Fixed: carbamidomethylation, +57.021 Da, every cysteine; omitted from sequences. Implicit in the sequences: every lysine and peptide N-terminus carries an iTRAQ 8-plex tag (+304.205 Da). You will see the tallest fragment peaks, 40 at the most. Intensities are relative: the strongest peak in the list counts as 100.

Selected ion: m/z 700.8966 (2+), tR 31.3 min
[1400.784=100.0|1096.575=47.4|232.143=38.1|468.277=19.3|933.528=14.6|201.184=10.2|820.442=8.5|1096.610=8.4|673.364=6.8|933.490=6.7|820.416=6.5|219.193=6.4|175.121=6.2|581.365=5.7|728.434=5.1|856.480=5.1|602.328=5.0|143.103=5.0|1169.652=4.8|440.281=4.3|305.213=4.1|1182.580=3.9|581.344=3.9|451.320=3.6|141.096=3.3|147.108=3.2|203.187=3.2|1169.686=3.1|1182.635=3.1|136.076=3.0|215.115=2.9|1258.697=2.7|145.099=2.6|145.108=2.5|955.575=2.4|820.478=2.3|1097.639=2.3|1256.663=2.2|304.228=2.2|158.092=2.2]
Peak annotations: 175.121 -> y1 | 232.143 -> y2 | 602.328 -> y6 | 673.364 -> y7 | 820.442 -> y8 | 933.528 -> y9 | 468.277 -> b1 | 581.365 -> b2 | 728.434 -> b3 | 856.480 -> b5 | 955.575 -> b6 | 1169.652 -> b8 | 158.092 -> y1-NH3 | 215.115 -> y2-NH3 | 440.281 -> a1 | 136.076 -> immonium Y | 305.213 -> intact tag
Suggested sequence: YLFAGVVDGR
How sure: firm
Elemental formula: C58[13C]7H101N16[15N]O17 | Intensity explained: 37% | Order taken from the database: V7-D8

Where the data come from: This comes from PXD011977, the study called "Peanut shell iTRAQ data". Material from Arachis hypogaea was analysed. Digested with trypsin. Which instrument? TripleTOF 5600.